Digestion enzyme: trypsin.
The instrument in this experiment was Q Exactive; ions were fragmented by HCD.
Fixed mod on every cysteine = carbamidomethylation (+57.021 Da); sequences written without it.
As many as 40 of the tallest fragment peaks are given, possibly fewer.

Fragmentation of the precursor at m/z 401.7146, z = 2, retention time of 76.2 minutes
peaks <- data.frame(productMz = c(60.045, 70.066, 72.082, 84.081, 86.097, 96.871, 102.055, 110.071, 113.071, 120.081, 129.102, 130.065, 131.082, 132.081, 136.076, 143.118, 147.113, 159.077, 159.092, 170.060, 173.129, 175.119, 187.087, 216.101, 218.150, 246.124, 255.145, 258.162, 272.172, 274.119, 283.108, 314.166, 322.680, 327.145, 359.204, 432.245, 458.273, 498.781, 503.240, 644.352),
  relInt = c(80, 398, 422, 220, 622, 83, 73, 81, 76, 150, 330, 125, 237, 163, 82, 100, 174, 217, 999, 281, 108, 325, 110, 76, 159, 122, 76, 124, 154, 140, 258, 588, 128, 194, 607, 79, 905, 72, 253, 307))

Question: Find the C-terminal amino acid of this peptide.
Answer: R (arginine).

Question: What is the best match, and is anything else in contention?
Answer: ASWVSPR (prob. 99%)

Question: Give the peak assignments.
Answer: 60.045 = imm. S, 70.066 = imm. P, 72.082 = imm. V, 131.082 = a_2, 159.077 = b_2, 159.092 = imm. W, 175.119 = y_1, 246.124 = int(SW-CO), 255.145 = y_2-NH3, 272.172 = y_2, 274.119 = int(SW), 314.166 = y_5-NH3++, 322.680 = y_5++, 327.145 = b_3-H2O, 359.204 = y_3, 458.273 = y_4, 644.352 = y_5